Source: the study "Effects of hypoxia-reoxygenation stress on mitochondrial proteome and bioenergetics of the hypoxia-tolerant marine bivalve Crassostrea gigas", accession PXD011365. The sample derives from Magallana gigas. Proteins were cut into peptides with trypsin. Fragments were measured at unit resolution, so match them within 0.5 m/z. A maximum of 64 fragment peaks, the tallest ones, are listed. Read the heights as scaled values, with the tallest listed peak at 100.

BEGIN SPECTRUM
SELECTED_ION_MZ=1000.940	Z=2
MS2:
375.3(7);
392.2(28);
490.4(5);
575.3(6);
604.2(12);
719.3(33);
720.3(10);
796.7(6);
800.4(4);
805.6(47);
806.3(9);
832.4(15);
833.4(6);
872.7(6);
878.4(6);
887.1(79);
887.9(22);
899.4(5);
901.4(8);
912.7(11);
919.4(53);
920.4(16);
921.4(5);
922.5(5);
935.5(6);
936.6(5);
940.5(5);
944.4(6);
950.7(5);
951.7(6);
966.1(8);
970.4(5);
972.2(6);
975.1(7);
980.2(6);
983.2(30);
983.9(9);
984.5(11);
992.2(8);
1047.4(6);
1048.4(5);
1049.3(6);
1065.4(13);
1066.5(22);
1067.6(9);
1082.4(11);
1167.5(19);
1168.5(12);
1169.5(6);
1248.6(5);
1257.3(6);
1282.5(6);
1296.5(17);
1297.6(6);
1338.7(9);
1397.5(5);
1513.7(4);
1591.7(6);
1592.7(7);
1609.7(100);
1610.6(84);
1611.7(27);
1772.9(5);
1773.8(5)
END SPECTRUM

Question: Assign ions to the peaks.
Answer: 375.3 is y3 +VEK | 490.4 is y4 +D | 604.2 is y5 +N | 719.3 is y6 +D | 832.4 is y7 +L | 919.4 is y8 +S | 1066.5 is y9 +F | 1167.5 is y10 +T | 1296.5 is y11 +E | 1609.7 is y14 +PSE | 805.6 is y14^2+ | 1772.9 is y15 +Y | 887.1 is y15^2+ | 392.2 is b3 +NNY | 1082.4 is b9 | 1169.5 is b10 +S | 1282.5 is b11 +L | 1397.5 is b12 +D | 901.4 is y8-H2O | 575.3 is y10-H2O^2+ | 1591.7 is y14-H2O | 1592.7 is y14-NH3 | 1065.4 is b9-NH3 | 720.3 is y6 iso1 | 833.4 is y7 iso1 | 920.4 is y8 iso1 | 1067.6 is y9 iso1 | 1168.5 is y10 iso1 | 1297.6 is y11 iso1 | 1610.6 is y14 iso1 | 1773.8 is y15 iso1

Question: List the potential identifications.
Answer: NNYPSEETFSLDNDVEK [0.99]

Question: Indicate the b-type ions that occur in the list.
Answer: b3, b9, b10, b11 and b12.

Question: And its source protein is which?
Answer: 39S ribosomal protein L1, mitochondrial (A0A8W8MFF3), residues 216 to 232.

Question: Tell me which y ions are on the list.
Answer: y3, y4, y5, y6, y7, y8, y9, y10, y11, y14 and y15.